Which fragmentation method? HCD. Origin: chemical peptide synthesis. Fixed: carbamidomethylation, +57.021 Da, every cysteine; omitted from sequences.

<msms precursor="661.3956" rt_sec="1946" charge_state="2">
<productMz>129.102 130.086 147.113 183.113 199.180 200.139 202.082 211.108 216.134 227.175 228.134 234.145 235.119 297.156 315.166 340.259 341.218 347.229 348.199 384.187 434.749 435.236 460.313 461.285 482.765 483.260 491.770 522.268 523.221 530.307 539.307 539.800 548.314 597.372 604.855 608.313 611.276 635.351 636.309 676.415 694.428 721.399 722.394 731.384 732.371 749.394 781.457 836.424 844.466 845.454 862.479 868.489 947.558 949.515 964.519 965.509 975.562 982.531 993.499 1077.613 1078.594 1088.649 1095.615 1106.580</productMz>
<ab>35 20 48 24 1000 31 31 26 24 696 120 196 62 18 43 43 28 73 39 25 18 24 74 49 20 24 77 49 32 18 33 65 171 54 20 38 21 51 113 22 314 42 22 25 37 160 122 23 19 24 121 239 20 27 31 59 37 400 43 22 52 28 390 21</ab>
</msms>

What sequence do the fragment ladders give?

Neutral mass 1320.777 Da (precursor m/z 661.3956, 2+).

The y series goes from the C-terminus, and its starting value is water plus a proton (19.018):
y1 147.113: +128.095 = K
y2 234.145: +87.032 = S
y3 347.229: +113.084 = L/I
y4 460.313: +113.084 = L/I
y5 597.372: +137.059 = H
y6 694.428: +97.056 = P
y7 781.457: +87.029 = S
y8 868.489: +87.032 = S
y9 982.531: +114.042 = N
y10 1095.615: +113.084 = L/I
Whole peptide (MH+) minus the last y ion: 226.17 = tentatively L/I + L/I

Starting from a proton (1.007), the b series reads from the N-terminus:
b2 227.175: +226.168 = tentatively L/I + L/I
b3 340.259: +113.084 = L/I
b? 862.479: +522.220 = an open gap
b? 975.562: +113.083 = L/I
b? 1088.649: +113.087 = L/I
Subtract the last b ion from the whole peptide (MH+, less water): 215.12 = possibly K + S

Result: <gap 226.168>LNSSPHLLSK, incomplete where a mass is shown. Mass does not tell L from I, so L stands for either.

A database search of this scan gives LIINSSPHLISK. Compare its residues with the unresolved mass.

- LI: calculated 226.168, observed 226.168
Calculated mass 1320.777 Da; observed 1320.777 Da.

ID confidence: 99%
Labelled peaks: 147.113 is y1, 234.145 is y2, 347.229 is y3, 460.313 is y4, 597.372 is y5, 694.428 is y6, 781.457 is y7, 868.489 is y8, 434.749 is y8++, 982.531 is y9, 491.770 is y9++, 1095.615 is y10, 548.314 is y10++, 604.855 is y11++, 227.175 is b2, 340.259 is b3, 862.479 is b8, 975.562 is b9, 1088.649 is b10, 129.102 is y1-H2O, 130.086 is y1-NH3, 216.134 is y2-H2O, 676.415 is y6-H2O, 964.519 is y9-H2O, 965.509 is y9-NH3, 482.765 is y9-H2O++, 483.260 is y9-NH3++, 1077.613 is y10-H2O, 1078.594 is y10-NH3, 539.307 is y10-H2O++, 539.800 is y10-NH3++, 844.466 is b8-H2O, 845.454 is b8-NH3, 199.180 is a2, 200.139 is int IN-CO, 202.082 is int NS, 228.134 is int IN, 235.119 is int PH, 297.156 is int INS-H2O, 315.166 is int INS, 341.218 is int IIN, 435.236 is int SPHL, 461.285 is int PHLI